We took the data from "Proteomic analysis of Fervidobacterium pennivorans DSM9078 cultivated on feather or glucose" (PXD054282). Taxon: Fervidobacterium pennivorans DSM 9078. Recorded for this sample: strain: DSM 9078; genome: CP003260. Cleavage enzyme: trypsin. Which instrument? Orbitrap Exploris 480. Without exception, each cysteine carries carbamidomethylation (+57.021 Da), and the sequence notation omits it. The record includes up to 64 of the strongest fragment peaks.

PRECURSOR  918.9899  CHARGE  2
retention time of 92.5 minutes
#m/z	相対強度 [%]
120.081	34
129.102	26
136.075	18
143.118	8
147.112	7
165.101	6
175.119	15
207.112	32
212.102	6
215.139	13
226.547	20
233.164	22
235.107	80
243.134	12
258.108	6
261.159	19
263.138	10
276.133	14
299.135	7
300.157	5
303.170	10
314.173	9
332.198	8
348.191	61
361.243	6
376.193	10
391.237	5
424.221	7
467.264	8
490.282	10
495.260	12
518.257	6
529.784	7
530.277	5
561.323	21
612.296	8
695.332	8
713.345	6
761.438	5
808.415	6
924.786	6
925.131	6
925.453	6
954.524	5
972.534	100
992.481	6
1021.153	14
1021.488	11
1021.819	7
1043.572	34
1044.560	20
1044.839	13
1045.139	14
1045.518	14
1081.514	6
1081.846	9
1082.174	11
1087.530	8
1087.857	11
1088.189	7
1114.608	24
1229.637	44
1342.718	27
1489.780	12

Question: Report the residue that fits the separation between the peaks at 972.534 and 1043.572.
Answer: Gap of 71.038 observed, consistent with residue mass 71.037 for alanine (A).

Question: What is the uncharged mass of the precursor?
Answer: Applying (m/z − 1.00728) × 2 yields 1835.965 Da.

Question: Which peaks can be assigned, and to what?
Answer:
m/z 147.11: y1
m/z 361.24: y3
m/z 490.28: y4
m/z 561.32: y5
m/z 761.44: y7
m/z 972.53: y9
m/z 1043.57: y10
m/z 1114.61: y11
m/z 1229.64: y12
m/z 1342.72: y13
m/z 1489.78: y14
m/z 235.11: b2
m/z 348.19: b3
m/z 495.26: b4
m/z 129.10: y1-H2O
m/z 954.52: y9-H2O
m/z 207.11: a2
m/z 467.26: a4
m/z 212.10: int(PN)
m/z 215.14: int(TI)
m/z 233.16: int(LF-CO)
m/z 258.11: int(DAA)
m/z 261.16: int(LF)
m/z 299.14: int(PNS)
m/z 300.16: int(LDA)
m/z 424.22: int(YLF)
m/z 612.30: int(PNSIAE)
m/z 120.08: immonium F
m/z 136.08: immonium Y

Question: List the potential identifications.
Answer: AYLFLDAAPNSIAETIK
Confidence: 0.99

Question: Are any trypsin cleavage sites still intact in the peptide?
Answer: No, none.